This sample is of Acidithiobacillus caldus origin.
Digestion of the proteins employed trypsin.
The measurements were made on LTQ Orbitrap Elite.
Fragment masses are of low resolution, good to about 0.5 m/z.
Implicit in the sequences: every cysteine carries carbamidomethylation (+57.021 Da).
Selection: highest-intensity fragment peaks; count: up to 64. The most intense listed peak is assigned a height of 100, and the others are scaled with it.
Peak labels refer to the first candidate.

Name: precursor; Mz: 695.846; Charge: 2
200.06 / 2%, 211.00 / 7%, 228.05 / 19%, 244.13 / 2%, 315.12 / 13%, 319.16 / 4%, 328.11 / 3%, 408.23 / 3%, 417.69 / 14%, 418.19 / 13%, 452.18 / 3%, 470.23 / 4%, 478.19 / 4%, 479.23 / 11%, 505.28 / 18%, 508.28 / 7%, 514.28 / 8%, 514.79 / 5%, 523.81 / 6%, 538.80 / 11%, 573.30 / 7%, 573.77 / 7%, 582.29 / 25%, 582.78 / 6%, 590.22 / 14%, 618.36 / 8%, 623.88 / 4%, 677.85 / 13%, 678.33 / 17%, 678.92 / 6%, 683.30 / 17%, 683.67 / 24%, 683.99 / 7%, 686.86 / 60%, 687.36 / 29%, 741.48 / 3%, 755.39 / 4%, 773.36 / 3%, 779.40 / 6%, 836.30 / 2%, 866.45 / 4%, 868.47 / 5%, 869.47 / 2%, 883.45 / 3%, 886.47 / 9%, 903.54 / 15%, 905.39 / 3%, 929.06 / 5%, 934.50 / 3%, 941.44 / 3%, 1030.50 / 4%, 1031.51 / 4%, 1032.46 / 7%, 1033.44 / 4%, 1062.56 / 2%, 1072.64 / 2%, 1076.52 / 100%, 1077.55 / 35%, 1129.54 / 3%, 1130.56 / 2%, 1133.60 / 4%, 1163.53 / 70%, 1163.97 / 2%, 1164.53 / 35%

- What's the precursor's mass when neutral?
  1389.677 Da; that is (m/z − 1.00728) times 2.

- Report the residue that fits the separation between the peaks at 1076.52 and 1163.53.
  gap=87.01; residue=serine (S); residue mass=87.03

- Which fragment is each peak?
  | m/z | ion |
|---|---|
| 200.06 | a2 |
| 211.00 | b2-NH3 |
| 228.05 | b2 |
| 244.13 | y2-H2O |
| 315.12 | b3 |
| 508.28 | y4 |
| 538.80 | y10^2+ |
| 582.29 | y11^2+ |
| 686.86 | precursor-H2O^2+ |
| 741.48 | b7 |
| 779.40 | y7 |
| 866.45 | b9-NH3 |
| 883.45 | b9 |
| 1030.50 | b10 |
| 1076.52 | y10 |
| 1077.55 | y10 isotope |
| 1129.54 | b11 |
| 1130.56 | b11 isotope |
| 1163.53 | y11 |

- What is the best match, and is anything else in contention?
  NLSPAEEAAFVDK (99%)